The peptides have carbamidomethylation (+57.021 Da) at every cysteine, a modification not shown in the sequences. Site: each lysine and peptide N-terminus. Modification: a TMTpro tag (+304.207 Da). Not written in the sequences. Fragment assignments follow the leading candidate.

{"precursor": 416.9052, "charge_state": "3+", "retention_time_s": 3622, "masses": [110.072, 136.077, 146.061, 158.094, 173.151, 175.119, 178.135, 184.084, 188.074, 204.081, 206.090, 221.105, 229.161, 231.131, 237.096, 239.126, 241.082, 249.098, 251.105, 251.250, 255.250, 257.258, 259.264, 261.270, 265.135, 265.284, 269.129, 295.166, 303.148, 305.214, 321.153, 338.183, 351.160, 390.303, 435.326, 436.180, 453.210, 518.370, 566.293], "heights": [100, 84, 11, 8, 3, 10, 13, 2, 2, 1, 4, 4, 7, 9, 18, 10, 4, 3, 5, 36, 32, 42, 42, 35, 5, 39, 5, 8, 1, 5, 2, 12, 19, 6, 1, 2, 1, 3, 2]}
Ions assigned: 175.12 y1; 338.18 y2; 453.21 y3; 566.29 y4; 158.09 y1-NH3; 321.15 y2-NH3; 436.18 y3-NH3; 390.30 a1; 518.37 a2; 110.07 imm H; 136.08 imm Y; 305.21 cleaved tag
Best hit: LQHIDYR (prob. 95%)
PTMs: only the fixed ones; Calculated monoisotopic mass: 1247.6947 Da; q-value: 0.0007; Observed mass: 1247.694 Da; Order not fixed by the main ion series: L1-H3

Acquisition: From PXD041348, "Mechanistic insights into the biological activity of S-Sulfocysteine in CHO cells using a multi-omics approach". The sample comes from Cricetulus griseus. Proteins were digested with trypsin. The mass spectrometer was timsTOF Pro.